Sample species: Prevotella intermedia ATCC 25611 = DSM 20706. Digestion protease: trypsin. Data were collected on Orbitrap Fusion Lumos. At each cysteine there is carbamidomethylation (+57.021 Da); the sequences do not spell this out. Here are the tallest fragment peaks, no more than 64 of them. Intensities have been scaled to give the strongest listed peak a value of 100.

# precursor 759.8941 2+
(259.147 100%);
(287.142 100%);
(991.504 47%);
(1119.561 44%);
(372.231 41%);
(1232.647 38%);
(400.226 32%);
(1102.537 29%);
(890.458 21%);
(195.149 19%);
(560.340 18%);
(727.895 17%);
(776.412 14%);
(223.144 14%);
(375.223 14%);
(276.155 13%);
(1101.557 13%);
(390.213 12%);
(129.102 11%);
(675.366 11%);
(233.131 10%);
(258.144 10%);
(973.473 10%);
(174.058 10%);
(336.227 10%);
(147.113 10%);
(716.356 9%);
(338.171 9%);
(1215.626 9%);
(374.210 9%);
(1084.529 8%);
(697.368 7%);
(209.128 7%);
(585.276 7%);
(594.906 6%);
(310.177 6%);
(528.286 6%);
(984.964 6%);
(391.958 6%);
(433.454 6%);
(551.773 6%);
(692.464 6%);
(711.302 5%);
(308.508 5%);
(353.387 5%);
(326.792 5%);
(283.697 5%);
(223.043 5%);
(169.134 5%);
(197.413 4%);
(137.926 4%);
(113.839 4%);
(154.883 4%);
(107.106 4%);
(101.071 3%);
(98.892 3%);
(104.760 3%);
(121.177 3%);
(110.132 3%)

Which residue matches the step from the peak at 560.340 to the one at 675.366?
A difference of 115.026 is observed; it matches aspartate (D), residue mass 115.027.

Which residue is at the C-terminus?
Lysine, written K.

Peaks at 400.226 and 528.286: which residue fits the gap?
Gap 128.060: glutamine (Q), residue mass 128.059.

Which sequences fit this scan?
(+26)-M(ox)LLQTNTDGKVEK
Confidence in the match: 0.90
Also possible: n/a

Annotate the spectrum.
259.147 → a2
287.142 → b2
991.504 → y9
1119.561 → y10
372.231 → a3
1232.647 → y11
400.226 → b3
1102.537 → y10-NH3
890.458 → y8
560.340 → y5
727.895 → prec-CH4SO(2+)
776.412 → y7
223.144 → b2-CH4SO
375.223 → y3
276.155 → y2
1101.557 → y10-H2O
129.102 → y1-H2O
675.366 → y6
258.144 → y2-H2O
174.058 → b1
336.227 → b3-CH4SO
147.113 → y1
1215.626 → y11-NH3
528.286 → b4
551.773 → y10-NH3(2+)
101.071 → immonium Q

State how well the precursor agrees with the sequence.
We calculate m/z 759.8952, so the error is -1.5 ppm.

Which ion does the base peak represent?
The ion a2 gives the peak at m/z 259.147; it corresponds to the first 2 residues (ML), charge 1+, minus CO.